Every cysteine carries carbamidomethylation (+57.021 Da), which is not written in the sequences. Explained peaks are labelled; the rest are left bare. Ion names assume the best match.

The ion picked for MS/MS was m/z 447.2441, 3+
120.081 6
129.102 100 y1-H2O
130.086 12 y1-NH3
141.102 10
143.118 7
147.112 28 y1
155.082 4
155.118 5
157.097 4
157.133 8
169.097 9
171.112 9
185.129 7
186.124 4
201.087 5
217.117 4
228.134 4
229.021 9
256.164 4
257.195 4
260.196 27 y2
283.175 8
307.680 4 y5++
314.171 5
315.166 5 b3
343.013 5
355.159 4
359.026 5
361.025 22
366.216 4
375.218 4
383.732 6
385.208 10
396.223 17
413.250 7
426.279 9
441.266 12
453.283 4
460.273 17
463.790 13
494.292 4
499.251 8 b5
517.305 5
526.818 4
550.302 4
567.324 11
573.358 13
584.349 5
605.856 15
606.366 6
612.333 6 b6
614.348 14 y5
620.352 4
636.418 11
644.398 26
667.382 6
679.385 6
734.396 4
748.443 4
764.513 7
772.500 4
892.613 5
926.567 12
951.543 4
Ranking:
1) KADPSLNPEQLK - almost certain
Chemical formula: C58H98N16O20; Calculated mass: 1338.7143 Da; Matched intensity: 33%; Bond coverage: 6 of 11; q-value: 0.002
Likely interfering peptide: KGLNPGKAIAEIK, 3+, precursor 446.94. Ions: b2 186.124, b4 413.250, y4 460.273, b6 567.324, y5 573.358, y6 644.398, y9 926.567

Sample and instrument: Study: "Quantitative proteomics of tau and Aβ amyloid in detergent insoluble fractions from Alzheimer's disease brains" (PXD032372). Derived from Homo sapiens. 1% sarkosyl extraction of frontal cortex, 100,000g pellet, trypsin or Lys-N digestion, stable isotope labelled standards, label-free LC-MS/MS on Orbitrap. Sample details: material: frontal cortex; clinical group: Alzheimer's disease. The sample was digested using Lys-N. Instrument: Orbitrap Eclipse (fragmentation by HCD).